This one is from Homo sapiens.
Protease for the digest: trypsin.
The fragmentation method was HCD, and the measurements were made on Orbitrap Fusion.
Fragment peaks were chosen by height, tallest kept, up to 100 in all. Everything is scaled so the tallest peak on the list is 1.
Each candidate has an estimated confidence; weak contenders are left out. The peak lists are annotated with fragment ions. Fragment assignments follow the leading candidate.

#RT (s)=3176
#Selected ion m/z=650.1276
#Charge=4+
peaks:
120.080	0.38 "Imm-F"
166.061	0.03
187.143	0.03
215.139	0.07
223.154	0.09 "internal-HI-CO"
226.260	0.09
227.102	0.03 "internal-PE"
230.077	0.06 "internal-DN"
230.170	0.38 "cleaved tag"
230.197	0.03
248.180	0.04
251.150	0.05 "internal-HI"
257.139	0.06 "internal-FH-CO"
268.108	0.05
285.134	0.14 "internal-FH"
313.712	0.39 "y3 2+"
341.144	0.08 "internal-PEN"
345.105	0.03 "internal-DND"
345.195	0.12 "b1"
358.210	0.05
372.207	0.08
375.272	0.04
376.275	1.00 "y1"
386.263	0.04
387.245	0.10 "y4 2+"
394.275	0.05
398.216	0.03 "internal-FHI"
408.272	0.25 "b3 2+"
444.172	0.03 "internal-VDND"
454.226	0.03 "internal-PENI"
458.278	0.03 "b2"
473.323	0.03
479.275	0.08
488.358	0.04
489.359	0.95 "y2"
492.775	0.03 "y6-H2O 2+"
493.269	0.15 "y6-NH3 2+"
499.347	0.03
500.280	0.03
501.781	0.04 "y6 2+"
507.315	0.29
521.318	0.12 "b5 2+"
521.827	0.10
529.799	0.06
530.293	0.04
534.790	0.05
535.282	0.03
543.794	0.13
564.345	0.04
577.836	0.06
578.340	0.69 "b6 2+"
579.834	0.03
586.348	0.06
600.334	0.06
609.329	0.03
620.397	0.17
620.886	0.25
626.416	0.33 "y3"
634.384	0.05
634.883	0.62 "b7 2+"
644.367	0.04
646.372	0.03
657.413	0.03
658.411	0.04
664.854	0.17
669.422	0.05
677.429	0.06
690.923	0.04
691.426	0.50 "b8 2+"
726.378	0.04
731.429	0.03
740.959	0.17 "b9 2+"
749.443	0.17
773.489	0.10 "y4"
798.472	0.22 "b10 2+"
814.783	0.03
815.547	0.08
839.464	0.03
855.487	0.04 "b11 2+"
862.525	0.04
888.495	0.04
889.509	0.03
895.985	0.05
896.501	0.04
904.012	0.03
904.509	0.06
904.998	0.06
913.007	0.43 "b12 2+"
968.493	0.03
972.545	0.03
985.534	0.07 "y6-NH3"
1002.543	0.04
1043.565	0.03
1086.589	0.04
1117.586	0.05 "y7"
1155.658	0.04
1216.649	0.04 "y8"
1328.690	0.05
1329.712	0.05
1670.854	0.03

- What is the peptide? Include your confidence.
  [TMT6plex]-DLK[TMT6plex]PENILVDNDFHIK[TMT6plex]
Probability correct: 0.99
Next best: none

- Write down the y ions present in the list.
  y1, y2, y3, y4, y6, y7 and y8.